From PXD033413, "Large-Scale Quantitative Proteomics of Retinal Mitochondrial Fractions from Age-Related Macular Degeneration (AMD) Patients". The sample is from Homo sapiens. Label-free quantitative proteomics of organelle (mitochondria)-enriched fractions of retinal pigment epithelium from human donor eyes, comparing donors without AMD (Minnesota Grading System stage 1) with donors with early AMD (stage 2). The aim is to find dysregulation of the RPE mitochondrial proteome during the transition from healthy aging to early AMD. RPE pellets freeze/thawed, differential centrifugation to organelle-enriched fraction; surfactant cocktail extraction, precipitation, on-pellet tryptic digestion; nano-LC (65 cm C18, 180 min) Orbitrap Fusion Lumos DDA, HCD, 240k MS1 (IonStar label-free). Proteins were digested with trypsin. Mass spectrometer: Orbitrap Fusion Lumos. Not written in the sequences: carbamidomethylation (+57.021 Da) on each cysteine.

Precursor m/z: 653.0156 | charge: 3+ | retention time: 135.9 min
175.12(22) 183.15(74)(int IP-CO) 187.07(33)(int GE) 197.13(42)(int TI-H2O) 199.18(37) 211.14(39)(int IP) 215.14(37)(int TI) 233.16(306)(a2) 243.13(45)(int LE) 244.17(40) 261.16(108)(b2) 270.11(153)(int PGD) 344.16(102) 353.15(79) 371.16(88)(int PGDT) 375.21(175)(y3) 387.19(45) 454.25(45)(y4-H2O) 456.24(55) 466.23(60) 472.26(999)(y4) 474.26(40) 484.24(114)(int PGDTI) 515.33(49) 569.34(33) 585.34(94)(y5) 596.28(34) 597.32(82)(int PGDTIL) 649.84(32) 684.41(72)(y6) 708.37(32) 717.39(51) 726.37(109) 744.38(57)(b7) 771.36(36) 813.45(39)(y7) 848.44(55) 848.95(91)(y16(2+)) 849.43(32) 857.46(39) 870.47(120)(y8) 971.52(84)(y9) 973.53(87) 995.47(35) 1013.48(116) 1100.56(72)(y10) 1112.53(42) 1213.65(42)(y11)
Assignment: IFPGDTILETGEVIPPMK, probability 0.99
Mods: none
Formula: C90H145N19O27S
Theoretical neutral mass: 1956.0278 Da
Share of listed intensity explained: 70%
Cleavages seen: 10 of 17
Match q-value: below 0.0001
Source protein: NADH dehydrogenase [ubiquinone] 1 beta subcomplex subunit 6 (NDUFB6, O95139)
Location: 104-121
Species: Homo sapiens
Neutral mass: 1956.025 Da
Order not shown by the fragments: I1-F2, P3-I7, P16-K18